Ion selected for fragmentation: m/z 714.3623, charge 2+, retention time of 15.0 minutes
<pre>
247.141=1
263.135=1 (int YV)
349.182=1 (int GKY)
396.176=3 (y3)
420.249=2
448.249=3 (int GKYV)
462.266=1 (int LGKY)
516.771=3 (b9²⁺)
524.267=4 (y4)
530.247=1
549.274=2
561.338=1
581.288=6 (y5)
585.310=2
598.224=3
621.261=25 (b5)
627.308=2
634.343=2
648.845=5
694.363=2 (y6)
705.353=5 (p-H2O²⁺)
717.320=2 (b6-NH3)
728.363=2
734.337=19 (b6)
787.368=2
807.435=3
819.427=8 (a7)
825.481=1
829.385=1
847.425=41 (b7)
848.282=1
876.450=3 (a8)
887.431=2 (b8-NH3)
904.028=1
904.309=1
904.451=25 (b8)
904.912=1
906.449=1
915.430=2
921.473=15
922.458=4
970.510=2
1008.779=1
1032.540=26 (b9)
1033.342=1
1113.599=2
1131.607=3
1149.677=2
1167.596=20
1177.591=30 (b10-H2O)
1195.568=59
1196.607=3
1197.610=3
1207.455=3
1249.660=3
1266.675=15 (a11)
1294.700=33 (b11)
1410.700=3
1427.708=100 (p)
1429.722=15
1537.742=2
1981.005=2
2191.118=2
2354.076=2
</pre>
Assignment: FRDSDILGKYVD, probability 0.98
Elemental formula: C64H98N16O21 | Precursor mass error: +0.6 ppm | Matched intensity: 66% | Neutral mass: 1426.710 Da

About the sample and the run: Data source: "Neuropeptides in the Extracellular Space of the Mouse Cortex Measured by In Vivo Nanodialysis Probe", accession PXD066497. Taxonomy: Mus musculus. The peptides were not produced by a protease digestion step. Spectra were acquired on timsTOF Pro.